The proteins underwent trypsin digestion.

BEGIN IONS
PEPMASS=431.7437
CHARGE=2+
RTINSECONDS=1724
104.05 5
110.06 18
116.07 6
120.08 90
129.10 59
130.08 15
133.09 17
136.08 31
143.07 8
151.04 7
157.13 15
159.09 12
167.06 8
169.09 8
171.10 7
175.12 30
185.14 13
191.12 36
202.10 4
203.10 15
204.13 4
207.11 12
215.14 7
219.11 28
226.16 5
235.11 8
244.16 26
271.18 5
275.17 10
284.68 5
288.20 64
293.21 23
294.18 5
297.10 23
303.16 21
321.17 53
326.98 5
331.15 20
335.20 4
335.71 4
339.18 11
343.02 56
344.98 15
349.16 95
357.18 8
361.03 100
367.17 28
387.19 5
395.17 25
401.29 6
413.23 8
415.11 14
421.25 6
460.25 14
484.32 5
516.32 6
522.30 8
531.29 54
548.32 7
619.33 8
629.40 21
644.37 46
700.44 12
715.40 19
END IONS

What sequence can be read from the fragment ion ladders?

The precursor ion (m/z 431.7437, charge 2+) has a neutral mass of 861.473 Da.

The y ions, taken from the C-terminus, build up from water plus a proton (19.018):
y1 175.12: +156.10 = R
y2 288.20: +113.08 = L/I
y? 531.29: +243.09 = a gap, perhaps D + Q, or E + N, or G + W
y? 644.37: +113.08 = L/I
y? 715.40: +71.03 = A
From the last y ion up to MH+: 147.08 = F

b series from the N-terminal end, starting value H+ (1.007):
b2 219.11: +218.10 = a gap, perhaps A + F
b? 460.25: +241.14 = a gap, perhaps L/I + Q
MH+ minus water minus the last b ion: 384.22 = a gap, not read here

Given the precursor mass, the b ion at 460.25 and the y ion at 531.29 break bonds that are 128.05 apart: a gap, perhaps Q, or A + G
Given the precursor mass, the b ion at 460.25 and the y ion at 288.20 break bonds that are 115.04 apart: D

Reading, N- to C-terminus: FAL[gap 128.05]DLR (unresolved stretches are given as masses). L = Leu or Ile.

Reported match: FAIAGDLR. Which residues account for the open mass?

128.05: AG, 128.059 by calculation
Its calculated mass is 861.471 Da, and the precursor gives 861.473.

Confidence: confident, 99%
Explained peaks:
120.08,imm F
288.20,y2
531.29,y5
644.37,y6
191.12,a2
175.12,y1
219.11,b2
715.40,y7
460.25,b5
357.18,int(IAGD)
271.18,y2-NH3